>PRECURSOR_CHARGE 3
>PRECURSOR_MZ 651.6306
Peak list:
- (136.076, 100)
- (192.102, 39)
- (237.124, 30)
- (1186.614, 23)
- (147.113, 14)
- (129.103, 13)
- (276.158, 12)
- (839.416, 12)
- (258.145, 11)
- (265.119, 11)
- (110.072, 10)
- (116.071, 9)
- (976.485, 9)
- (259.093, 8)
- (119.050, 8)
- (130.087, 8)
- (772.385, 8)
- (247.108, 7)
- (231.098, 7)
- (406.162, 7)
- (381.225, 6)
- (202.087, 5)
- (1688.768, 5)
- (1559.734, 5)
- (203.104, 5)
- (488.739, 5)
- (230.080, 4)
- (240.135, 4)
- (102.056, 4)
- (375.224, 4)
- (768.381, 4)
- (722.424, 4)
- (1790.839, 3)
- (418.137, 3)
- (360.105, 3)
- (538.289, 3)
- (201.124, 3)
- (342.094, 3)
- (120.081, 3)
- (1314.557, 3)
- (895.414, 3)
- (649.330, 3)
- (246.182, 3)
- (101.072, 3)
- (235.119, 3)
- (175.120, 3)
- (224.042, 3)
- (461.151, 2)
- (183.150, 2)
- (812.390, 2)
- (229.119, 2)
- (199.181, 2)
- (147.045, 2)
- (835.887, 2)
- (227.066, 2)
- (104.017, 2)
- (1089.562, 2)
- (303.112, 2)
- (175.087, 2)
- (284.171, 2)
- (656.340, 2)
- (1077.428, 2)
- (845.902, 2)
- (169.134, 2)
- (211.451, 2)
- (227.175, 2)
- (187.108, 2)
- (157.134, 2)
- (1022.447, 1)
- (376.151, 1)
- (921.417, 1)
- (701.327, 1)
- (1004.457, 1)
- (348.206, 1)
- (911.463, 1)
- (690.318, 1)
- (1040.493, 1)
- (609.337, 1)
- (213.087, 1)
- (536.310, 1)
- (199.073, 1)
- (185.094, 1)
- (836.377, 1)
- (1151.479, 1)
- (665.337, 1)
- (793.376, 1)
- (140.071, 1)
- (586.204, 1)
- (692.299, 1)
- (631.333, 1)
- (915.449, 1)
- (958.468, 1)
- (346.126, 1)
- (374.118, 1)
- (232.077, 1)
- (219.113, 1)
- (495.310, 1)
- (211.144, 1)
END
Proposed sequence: YTEDDE(+14.02)PLHATEYVEK
Confidence in the match: 75%
Close rivals: YTED(+14.02)DEPLHATEYVEK (5%); YTEDD(+14.02)EPLHATEYVEK (5%)
Source protein: Diaminopimelate decarboxylase (lysA, P23630)
Location: 253-268
Protein's organism: Bacillus subtilis
Fragment matches (top candidate): 136.076: immonium Y, 237.124: a2, 1186.614: y10, 147.113: y1, 129.103: y1-H2O, 276.158: y2, 839.416: y7, 258.145: y2-H2O, 265.119: b2, 110.072: immonium H, 976.485: y8, 259.093: internal-DE(+14.02), 130.087: y1-NH3, 247.108: b2-H2O, 231.098: internal-TE, 1688.768: y14, 1559.734: y13, 203.104: internal-TE-CO, 488.739: y8^2+, 102.056: immonium E, 375.224: y3, 768.381: y6, 360.105: internal-EDD, 538.289: y4, 201.124: internal-VE-CO, 342.094: internal-EDD-H2O, 895.414: y15^2+, 649.330: internal-PLHATE, 461.151: internal-TEDD, 183.150: internal-PL-CO, 229.119: internal-VE, 835.887: y14-H2O^2+, 1089.562: y9, 656.340: y11-H2O^2+, 376.151: b3-H2O, 348.206: internal-PLH, 213.087: internal-TE-H2O, 836.377: y14-NH3^2+, 665.337: y11^2+, 958.468: y8-H2O, 346.126: internal-TED, 374.118: internal-DDE(+14.02), 211.144: internal-PL

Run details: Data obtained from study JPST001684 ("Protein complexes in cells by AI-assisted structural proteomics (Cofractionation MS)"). Species: Bacillus subtilis subsp. subtilis str. 168. Sample details: strain: 168. Proteins were subjected to digestion with trypsin. The measurements were made on Q Exactive.